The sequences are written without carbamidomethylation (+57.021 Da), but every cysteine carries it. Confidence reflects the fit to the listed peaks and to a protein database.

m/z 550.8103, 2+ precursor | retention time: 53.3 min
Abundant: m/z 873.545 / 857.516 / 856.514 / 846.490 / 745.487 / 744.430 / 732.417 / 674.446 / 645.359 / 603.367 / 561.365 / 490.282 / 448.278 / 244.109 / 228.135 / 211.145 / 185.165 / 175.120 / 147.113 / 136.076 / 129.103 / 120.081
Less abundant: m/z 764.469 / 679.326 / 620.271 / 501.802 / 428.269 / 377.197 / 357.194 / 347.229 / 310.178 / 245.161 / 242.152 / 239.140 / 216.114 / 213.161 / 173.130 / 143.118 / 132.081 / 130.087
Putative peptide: GWLVIEEVR [0.99]
Formula: C51H81N13O14 | Matched intensity: 23% | Bond coverage: 4 of 8 | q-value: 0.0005 | Measured neutral mass: 1099.606 Da | Order not shown by the fragments: G1-W2, I5-V8
Ion assignments: 175.120 y1, 216.114 a2, 244.109 b2, 357.194 b3, 645.359 y5, 744.430 y6, 857.516 y7
Likely also present: GGLQALITSIK (2+), giving 147.113 y1, 228.135 b3, 347.229 y3, 448.278 y4, 561.365 y5, 674.446 y6, 745.487 y7, 873.545 y8

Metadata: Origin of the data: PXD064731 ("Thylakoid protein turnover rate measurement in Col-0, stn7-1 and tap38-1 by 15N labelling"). Organism(s): Arabidopsis thaliana. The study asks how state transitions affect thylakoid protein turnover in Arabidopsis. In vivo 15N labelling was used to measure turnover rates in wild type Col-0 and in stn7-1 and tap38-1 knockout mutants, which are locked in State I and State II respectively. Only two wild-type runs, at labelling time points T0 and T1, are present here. Digest: trypsin. The instrument in this experiment was Orbitrap Exploris 240; ions were fragmented by HCD.